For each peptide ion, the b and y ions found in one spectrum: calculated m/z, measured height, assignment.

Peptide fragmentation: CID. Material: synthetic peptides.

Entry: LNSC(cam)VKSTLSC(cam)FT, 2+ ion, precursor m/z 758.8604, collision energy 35
1) 228.134 (6) <b2>
2) 267.134 (19) <y2>
3) 315.166 (6) <b3>
4) 395.200 (16) <b7++>
5) 427.165 (20) <y3>
6) 472.231 (6) <y8++>
7) 475.197 (11) <b4>
8) 502.266 (11) <b9++>
9) 514.197 (40) <y4>
10) 521.766 (4) <y9++>
11) 574.265 (43) <b5>
12) 601.781 (12) <y10++>
13) 625.797 (36) <b11++>
14) 627.281 (73) <y5>
15) 645.297 (55) <y11++>
16) 699.331 (100) <b12++>
17) 702.318 (39) <y12++>
18) 702.360 (39) <b6>
19) 728.328 (51) <y6>
20) 789.392 (14) <b7>
21) 815.360 (22) <y7>
22) 890.440 (25) <b8>
23) 943.455 (65) <y8>
24) 1003.524 (81) <b9>
25) 1042.524 (19) <y9>
26) 1090.556 (33) <b10>
27) 1202.554 (15) <y10>
28) 1250.587 (60) <b11>
29) 1289.586 (31) <y11>
30) 1397.655 (1) <b12>
31) 1403.629 (1) <y12>

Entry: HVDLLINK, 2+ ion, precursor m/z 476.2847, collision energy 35
1) 147.113 (3) <y1>
2) 233.126 (1) <b4++>
3) 237.135 (38) <b2>
4) 244.166 (7) <y4++>
5) 261.156 (20) <y2>
6) 289.668 (1) <b5++>
7) 346.211 (1) <b6++>
8) 352.162 (9) <b3>
9) 358.221 (1) <y6++>
10) 374.240 (10) <y3>
11) 403.232 (1) <b7++>
12) 407.755 (1) <y7++>
13) 465.246 (7) <b4>
14) 487.324 (5) <y4>
15) 578.330 (36) <b5>
16) 600.408 (16) <y5>
17) 691.414 (42) <b6>
18) 715.435 (100) <y6>
19) 805.457 (16) <b7>
20) 814.503 (33) <y7>

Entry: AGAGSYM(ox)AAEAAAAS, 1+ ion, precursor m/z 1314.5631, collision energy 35
1) 507.220 (1) <b6>
2) 519.241 (1) <y6>
3) 590.278 (1) <y7>
4) 654.255 (2) <b7>
5) 661.315 (1) <y8>
6) 725.292 (5) <b8>
7) 796.329 (5) <b9>
8) 808.351 (1) <y9>
9) 925.372 (12) <b10>
10) 971.414 (1) <y10>
11) 996.409 (23) <b11>
12) 1058.446 (1) <y11>
13) 1067.446 (40) <b12>
14) 1115.467 (1) <y12>
15) 1138.483 (70) <b13>
16) 1186.505 (1) <y13>
17) 1209.521 (100) <b14>
18) 1243.526 (1) <y14>

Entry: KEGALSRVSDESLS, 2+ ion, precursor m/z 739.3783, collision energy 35
1) 219.134 (1) <y2>
2) 258.145 (3) <b2>
3) 306.166 (1) <y3>
4) 315.166 (1) <b3>
5) 371.714 (1) <b7++>
6) 386.203 (1) <b4>
7) 421.248 (1) <b8++>
8) 435.209 (3) <y4>
9) 490.238 (1) <y9++>
10) 499.287 (4) <b5>
11) 522.278 (20) <b10++>
12) 550.235 (1) <y5>
13) 582.299 (1) <y11++>
14) 586.799 (26) <b11++>
15) 630.315 (35) <b12++>
16) 637.268 (3) <y6>
17) 675.331 (2) <y13++>
18) 686.857 (100) <b13++>
19) 742.421 (1) <b7>
20) 841.489 (9) <b8>
21) 892.437 (4) <y8>
22) 928.521 (6) <b9>
23) 979.469 (13) <y9>
24) 1043.548 (22) <b10>
25) 1092.553 (7) <y10>
26) 1163.590 (3) <y11>
27) 1172.591 (5) <b11>
28) 1220.612 (20) <y12>
29) 1259.623 (2) <b12>
30) 1349.654 (16) <y13>
31) 1372.707 (1) <b13>

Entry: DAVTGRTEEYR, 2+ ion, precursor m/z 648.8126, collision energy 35
1) 187.071 (1) <b2>
2) 286.140 (1) <b3>
3) 338.182 (26) <y2>
4) 351.182 (1) <b7++>
5) 387.187 (1) <b4>
6) 427.212 (1) <y6++>
7) 444.209 (1) <b5>
8) 455.723 (1) <y7++>
9) 467.225 (7) <y3>
10) 480.225 (1) <b9++>
11) 506.246 (1) <y8++>
12) 555.781 (2) <y9++>
13) 591.299 (100) <y10++>
14) 596.267 (2) <y4>
15) 600.310 (3) <b6>
16) 697.315 (5) <y5>
17) 701.358 (1) <b7>
18) 830.400 (8) <b8>
19) 853.416 (1) <y6>
20) 910.438 (1) <y7>
21) 959.443 (25) <b9>
22) 1011.485 (1) <y8>
23) 1110.554 (1) <y9>
24) 1122.506 (4) <b10>

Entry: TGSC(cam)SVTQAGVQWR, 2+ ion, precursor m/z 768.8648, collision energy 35
1) 246.108 (1) <b3>
2) 361.198 (26) <y2>
3) 406.139 (3) <b4>
4) 473.249 (2) <y8++>
5) 489.257 (73) <y3>
6) 493.171 (1) <b5>
7) 522.783 (2) <y9++>
8) 566.299 (1) <y10++>
9) 588.325 (20) <y4>
10) 592.240 (10) <b6>
11) 645.347 (98) <y5>
12) 646.314 (34) <y11++>
13) 689.830 (6) <y12++>
14) 693.287 (6) <b7>
15) 716.384 (66) <y6>
16) 718.341 (3) <y13++>
17) 821.346 (17) <b8>
18) 844.442 (40) <y7>
19) 892.383 (28) <b9>
20) 945.490 (100) <y8>
21) 949.404 (7) <b10>
22) 1044.558 (13) <y9>
23) 1048.473 (35) <b11>
24) 1131.591 (21) <y10>
25) 1176.531 (17) <b12>
26) 1291.621 (3) <y11>
27) 1362.611 (8) <b13>
28) 1378.653 (1) <y12>
29) 1435.675 (1) <y13>

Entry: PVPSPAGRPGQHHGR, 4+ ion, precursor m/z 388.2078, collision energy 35
1) 169.424 (20) <y4+++>
2) 175.119 (1) <y1>
3) 185.103 (6) <y3++>
4) 197.128 (15) <b2>
5) 232.140 (1) <y2>
6) 263.469 (1) <y7+++>
7) 294.181 (1) <b3>
8) 334.509 (1) <y9+++>
9) 369.199 (16) <y3>
10) 381.213 (1) <b4>
11) 381.716 (3) <b8++>
12) 394.544 (1) <b12+++>
13) 394.699 (1) <y7++>
14) 430.243 (1) <b9++>
15) 440.230 (1) <b13+++>
16) 451.901 (100) <y13+++>
17) 459.237 (3) <b14+++>
18) 478.266 (1) <b5>
19) 484.924 (1) <y14+++>
20) 506.258 (1) <y4>
21) 522.783 (1) <b11++>
22) 536.779 (3) <y10++>
23) 549.303 (1) <b6>
24) 585.305 (21) <y11++>
25) 591.312 (1) <b12++>
26) 628.821 (2) <y12++>
27) 634.317 (1) <y5>
28) 677.348 (1) <y13++>
29) 788.391 (1) <y7>
30) 916.500 (1) <b10>

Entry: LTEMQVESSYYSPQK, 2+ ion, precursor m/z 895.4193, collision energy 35
1) 275.171 (1) <y2>
2) 344.182 (5) <b3>
3) 372.224 (31) <y3>
4) 459.256 (49) <y4>
5) 475.222 (5) <b4>
6) 480.227 (1) <y8++>
7) 594.283 (1) <y10++>
8) 603.281 (11) <b5>
9) 622.320 (26) <y5>
10) 658.312 (3) <y11++>
11) 702.349 (22) <b6>
12) 723.832 (4) <y12++>
13) 785.383 (28) <y6>
14) 788.353 (6) <y13++>
15) 831.392 (21) <b7>
16) 838.877 (2) <y14++>
17) 872.415 (33) <y7>
18) 918.424 (6) <b8>
19) 959.447 (62) <y8>
20) 1005.456 (7) <b9>
21) 1088.490 (100) <y9>
22) 1168.519 (8) <b10>
23) 1187.558 (55) <y10>
24) 1315.616 (28) <y11>
25) 1331.582 (28) <b11>
26) 1418.614 (22) <b12>
27) 1446.657 (13) <y12>
28) 1515.667 (1) <b13>
29) 1575.700 (4) <y13>
30) 1643.726 (5) <b14>
31) 1676.747 (1) <y14>

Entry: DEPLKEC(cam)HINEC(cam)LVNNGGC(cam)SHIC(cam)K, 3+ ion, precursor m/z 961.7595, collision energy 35
1) 292.158 (1) <b5++>
2) 307.143 (11) <y2>
3) 342.130 (5) <b3>
4) 420.228 (10) <y3>
5) 431.189 (1) <y7++>
6) 455.214 (5) <b4>
7) 459.700 (1) <y8++>
8) 505.224 (3) <b8++>
9) 557.286 (10) <y4>
10) 561.766 (8) <b9++>
11) 573.743 (7) <y10++>
12) 583.309 (2) <b5>
13) 618.788 (8) <b10++>
14) 623.277 (5) <y11++>
15) 644.318 (13) <y5>
16) 679.819 (6) <y12++>
17) 683.309 (14) <b11++>
18) 712.351 (10) <b6>
19) 759.834 (16) <y13++>
20) 763.324 (17) <b12++>
21) 804.349 (28) <y6>
22) 819.866 (29) <b13++>
23) 824.355 (9) <y14++>
24) 861.371 (31) <y7>
25) 869.400 (43) <b14++>
26) 872.382 (11) <b7>
27) 881.377 (76) <y15++>
28) 918.392 (100) <y8>
29) 926.422 (35) <b15++>
30) 937.919 (9) <y16++>
31) 983.443 (14) <b16++>
32) 1006.448 (16) <y17++>
33) 1009.441 (13) <b8>
34) 1032.435 (36) <y9>
35) 1040.465 (5) <b18++>
36) 1086.464 (27) <y18++>
37) 1122.525 (22) <b9>
38) 1146.478 (90) <y10>
39) 1150.985 (15) <y19++>
40) 1163.996 (5) <b20++>
41) 1215.032 (9) <y20++>
42) 1232.526 (27) <b21++>
43) 1236.568 (6) <b10>
44) 1245.546 (32) <y11>
45) 1271.575 (10) <y21++>
46) 1289.068 (41) <b22++>
47) 1320.101 (19) <y22++>
48) 1358.630 (9) <y12>
49) 1365.610 (6) <b11>
50) 1384.622 (1) <y23++>
51) 1518.661 (6) <y13>
52) 1525.641 (2) <b12>
53) 1638.725 (1) <b13>
54) 1647.704 (2) <y14>
55) 1737.793 (2) <b14>
56) 1761.747 (2) <y15>
57) 1851.836 (1) <b15>
58) 1874.831 (1) <y16>

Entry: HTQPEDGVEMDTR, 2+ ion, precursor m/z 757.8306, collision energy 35
1) 239.114 (6) <b2>
2) 276.167 (37) <y2>
3) 354.651 (1) <b6++>
4) 367.172 (7) <b3>
5) 383.162 (1) <b7++>
6) 391.194 (1) <y3>
7) 464.225 (1) <b4>
8) 497.217 (1) <b9++>
9) 522.234 (6) <y4>
10) 526.222 (1) <y9++>
11) 562.737 (1) <b10++>
12) 574.748 (12) <y10++>
13) 593.268 (3) <b5>
14) 620.251 (1) <b11++>
15) 638.777 (1) <y11++>
16) 651.277 (7) <y5>
17) 670.775 (1) <b12++>
18) 689.301 (6) <y12++>
19) 708.295 (32) <b6>
20) 750.345 (4) <y6>
21) 765.316 (1) <b7>
22) 807.367 (54) <y7>
23) 864.385 (3) <b8>
24) 922.393 (8) <y8>
25) 993.427 (7) <b9>
26) 1051.436 (2) <y9>
27) 1124.468 (2) <b10>
28) 1148.489 (100) <y10>
29) 1239.495 (56) <b11>
30) 1276.547 (21) <y11>
31) 1340.542 (1) <b12>
32) 1377.595 (9) <y12>

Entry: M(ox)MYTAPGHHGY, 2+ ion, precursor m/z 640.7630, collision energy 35
1) 182.081 (1) <y1>
2) 239.103 (2) <y2>
3) 279.083 (14) <b2>
4) 334.151 (2) <y6++>
5) 376.162 (7) <y3>
6) 420.193 (1) <y8++>
7) 442.146 (30) <b3>
8) 453.186 (1) <b8++>
9) 501.725 (4) <y9++>
10) 513.220 (3) <y4>
11) 521.715 (6) <b9++>
12) 543.194 (8) <b4>
13) 550.226 (39) <b10++>
14) 570.242 (5) <y5>
15) 614.231 (41) <b5>
16) 667.295 (100) <y6>
17) 711.284 (2) <b6>
18) 738.332 (24) <y7>
19) 768.305 (1) <b7>
20) 839.379 (38) <y8>
21) 905.364 (3) <b8>
22) 1002.443 (28) <y9>
23) 1042.423 (1) <b9>
24) 1099.445 (1) <b10>
25) 1133.483 (1) <y10>